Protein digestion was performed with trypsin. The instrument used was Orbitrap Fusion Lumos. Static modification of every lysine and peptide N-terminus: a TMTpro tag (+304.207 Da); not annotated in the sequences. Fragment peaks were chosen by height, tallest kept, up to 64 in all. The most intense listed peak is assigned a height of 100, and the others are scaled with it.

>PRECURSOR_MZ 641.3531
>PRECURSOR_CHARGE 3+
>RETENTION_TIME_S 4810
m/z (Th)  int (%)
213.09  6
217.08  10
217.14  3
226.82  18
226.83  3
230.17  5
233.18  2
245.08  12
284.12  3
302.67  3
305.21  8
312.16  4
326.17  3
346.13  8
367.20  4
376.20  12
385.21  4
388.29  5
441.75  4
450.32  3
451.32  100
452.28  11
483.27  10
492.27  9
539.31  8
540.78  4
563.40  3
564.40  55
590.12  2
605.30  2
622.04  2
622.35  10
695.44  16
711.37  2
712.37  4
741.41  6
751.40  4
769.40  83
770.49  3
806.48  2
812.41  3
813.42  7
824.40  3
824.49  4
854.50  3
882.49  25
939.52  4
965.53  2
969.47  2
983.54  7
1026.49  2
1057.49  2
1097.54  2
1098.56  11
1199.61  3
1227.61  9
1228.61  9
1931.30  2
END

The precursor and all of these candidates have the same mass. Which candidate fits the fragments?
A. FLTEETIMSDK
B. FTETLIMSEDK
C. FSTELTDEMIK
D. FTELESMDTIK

FSTELTDEMIK, choice C.

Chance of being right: 99%
Peak annotations:
451.32: y1
564.40: y2
695.44: y3
824.49: y4
939.52: y5
452.28: b1
539.31: b2
769.40: b4
882.49: b5
983.54: b6
1098.56: b7
1227.61: b8
806.48: y4-H2O
622.35: b3-H2O
751.40: b4-H2O
965.53: b6-H2O
741.41: a4
854.50: a5
1199.61: a8
217.08: int TD
245.08: int DE
346.13: int TDE
305.21: tag ion
1228.61: b8 13C